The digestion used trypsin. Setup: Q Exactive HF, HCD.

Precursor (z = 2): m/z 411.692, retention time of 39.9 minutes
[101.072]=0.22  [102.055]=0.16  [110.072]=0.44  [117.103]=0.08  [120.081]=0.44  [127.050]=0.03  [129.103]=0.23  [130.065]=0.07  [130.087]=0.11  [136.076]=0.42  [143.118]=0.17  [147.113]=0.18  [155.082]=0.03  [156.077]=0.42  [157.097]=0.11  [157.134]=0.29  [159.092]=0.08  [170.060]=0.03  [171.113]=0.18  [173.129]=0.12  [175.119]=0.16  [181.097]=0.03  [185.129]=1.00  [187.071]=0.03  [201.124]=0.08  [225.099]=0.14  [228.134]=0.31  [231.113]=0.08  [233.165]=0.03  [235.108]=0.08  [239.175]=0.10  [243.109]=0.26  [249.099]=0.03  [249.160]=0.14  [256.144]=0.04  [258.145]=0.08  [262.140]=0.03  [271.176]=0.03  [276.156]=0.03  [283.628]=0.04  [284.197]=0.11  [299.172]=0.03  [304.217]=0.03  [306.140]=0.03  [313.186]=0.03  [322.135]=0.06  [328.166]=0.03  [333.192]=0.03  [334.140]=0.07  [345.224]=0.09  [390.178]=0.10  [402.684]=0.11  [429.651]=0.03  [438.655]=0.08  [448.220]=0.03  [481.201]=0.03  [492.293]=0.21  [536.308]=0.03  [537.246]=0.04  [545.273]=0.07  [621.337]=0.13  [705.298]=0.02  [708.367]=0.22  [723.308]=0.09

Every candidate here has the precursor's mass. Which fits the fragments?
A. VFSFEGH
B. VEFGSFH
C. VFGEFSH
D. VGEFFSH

Choice D (VGEFFSH). Looking at matched b and y ions, we get 2 for A, 3 for B, 4 for C and 6 for D.

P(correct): 99%
Fragment assignments:
120.08	imm F
110.07	imm H
156.08	y1+
243.11	y2+
129.10	a2+
102.06	imm E
225.10	y2-H2O+
402.68	precursor-H2O++
157.10	b2+
390.18	y3+
723.31	y6+
258.15	a3+
334.14	internal GEF
537.25	y4+
705.30	y6-H2O+